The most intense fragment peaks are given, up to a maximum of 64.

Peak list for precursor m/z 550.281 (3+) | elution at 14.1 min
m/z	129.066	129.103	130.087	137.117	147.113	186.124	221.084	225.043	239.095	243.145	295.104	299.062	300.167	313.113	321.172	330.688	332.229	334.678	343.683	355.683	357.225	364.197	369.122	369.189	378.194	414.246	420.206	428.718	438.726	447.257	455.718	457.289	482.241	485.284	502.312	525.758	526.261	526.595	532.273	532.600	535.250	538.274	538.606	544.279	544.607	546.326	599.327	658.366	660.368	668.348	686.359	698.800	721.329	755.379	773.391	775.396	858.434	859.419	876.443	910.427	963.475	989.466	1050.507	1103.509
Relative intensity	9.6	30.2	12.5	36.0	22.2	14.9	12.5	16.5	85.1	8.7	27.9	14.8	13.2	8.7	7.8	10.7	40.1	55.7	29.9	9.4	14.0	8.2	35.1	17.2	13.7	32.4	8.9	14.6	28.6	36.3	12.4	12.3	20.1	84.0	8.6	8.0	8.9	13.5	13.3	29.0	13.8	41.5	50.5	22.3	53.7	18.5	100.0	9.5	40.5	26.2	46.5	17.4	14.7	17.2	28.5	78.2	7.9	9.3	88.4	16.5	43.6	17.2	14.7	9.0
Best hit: RSLGANSSTDNVDGKK
How sure: 0.99
Modified residues: none
Calculated monoisotopic mass: 1647.8176 Da
Intensity explained: 69%
Bonds covered: 12 of 15
Protein: Protein peanut (pnut, P40797)
Protein positions: 516-531
Precursor neutral mass: 1647.821 Da
Stretches of unproven order: R1-L3, G14-K15
Interpreted peaks: 147.113: y_1 | 332.229: y_3 | 447.257: y_4 | 546.326: y_5 | 660.368: y_6 | 330.688: y_6^2 | 775.396: y_7 | 876.443: y_8 | 438.726: y_8^2 | 963.475: y_9 | 482.241: y_9^2 | 1050.507: y_10 | 525.758: y_10^2 | 357.225: b_3 | 414.246: b_4 | 485.284: b_5 | 243.145: b_5^2 | 599.327: b_6 | 300.167: b_6^2 | 686.359: b_7 | 343.683: b_7^2 | 773.391: b_8 | 989.466: b_10 | 1103.509: b_11 | 129.103: y_1-H2O | 130.087: y_1-NH3 | 858.434: y_8-H2O | 859.419: y_8-NH3 | 668.348: b_7-H2O | 334.678: b_7-H2O^2 | 755.379: b_8-H2O | 378.194: b_8-H2O^2 | 428.718: b_9-H2O^2 | 457.289: a_5 | 658.366: a_7 | 544.279: precursor-H2O^3 | 544.607: precursor-NH3^3 | 129.066: internal GA | 186.124: internal GK | 526.261: y_10^2 13C

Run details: Sample: Drosophila melanogaster. Sample details: strain: S2R+; material: cells; silac mix: Hakai knockdown (heavy) vs lacZ control knockdown (light), forward. Peptides were produced with trypsin as the protease. Fragment spectra were generated by HCD and measured on Q Exactive Plus.